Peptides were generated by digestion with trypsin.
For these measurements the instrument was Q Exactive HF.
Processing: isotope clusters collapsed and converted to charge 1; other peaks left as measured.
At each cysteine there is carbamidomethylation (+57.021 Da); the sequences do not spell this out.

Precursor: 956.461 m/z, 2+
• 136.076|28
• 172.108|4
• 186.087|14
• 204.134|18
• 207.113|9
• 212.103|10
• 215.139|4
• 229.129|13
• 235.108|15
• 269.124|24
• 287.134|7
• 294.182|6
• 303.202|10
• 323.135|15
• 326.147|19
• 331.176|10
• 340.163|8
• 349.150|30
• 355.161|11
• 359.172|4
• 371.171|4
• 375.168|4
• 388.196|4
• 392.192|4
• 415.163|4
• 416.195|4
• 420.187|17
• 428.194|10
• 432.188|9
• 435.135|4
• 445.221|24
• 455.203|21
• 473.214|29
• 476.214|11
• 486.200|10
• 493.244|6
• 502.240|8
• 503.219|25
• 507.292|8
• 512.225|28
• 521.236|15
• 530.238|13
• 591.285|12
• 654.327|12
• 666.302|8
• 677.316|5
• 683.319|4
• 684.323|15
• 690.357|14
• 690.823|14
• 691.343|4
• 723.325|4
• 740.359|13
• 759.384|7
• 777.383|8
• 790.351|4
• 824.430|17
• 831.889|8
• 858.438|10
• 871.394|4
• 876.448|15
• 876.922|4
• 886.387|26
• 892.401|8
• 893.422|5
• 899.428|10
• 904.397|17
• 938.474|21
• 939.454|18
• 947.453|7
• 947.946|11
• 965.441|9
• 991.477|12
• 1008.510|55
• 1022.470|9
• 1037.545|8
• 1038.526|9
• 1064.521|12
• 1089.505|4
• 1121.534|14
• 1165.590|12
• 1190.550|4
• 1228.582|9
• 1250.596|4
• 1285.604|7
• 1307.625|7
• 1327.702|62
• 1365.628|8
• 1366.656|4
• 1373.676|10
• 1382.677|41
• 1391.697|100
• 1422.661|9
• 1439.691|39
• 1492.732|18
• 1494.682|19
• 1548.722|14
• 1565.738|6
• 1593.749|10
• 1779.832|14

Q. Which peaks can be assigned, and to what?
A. Y immonium 136.076, y2 204.134, a2 207.113, b2 235.108, NAT-H2O internal 269.124, NAT internal 287.134, y3 303.202, b3 349.150, PEQ internal 355.161, GLM[+15.9949]G internal 375.168, a4 392.192, b4 420.187, NGLM[+15.9949] internal 432.188, b5-H2O 503.219, y5 507.292, b5 521.236, y6 654.327, y8 824.430, y9 938.474, prec-H2O^2 947.453, prec-NH3^2 947.946, y10 1037.545, y13-CH4SO 1327.702, y13-H2O 1373.676, y13 1391.697, y14 1492.732

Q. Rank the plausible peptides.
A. YANATPEQVNGLM[+15.9949]GFVGK
Match confidence: 90%

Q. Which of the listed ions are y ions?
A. y2, y3, y5, y6, y8, y9, y10, y13 and y14.

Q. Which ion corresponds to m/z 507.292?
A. m/z: 507.292 | Ion: y5 | Description: the last 5 residues (GFVGK), charge 1+

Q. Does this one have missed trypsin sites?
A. No site was missed.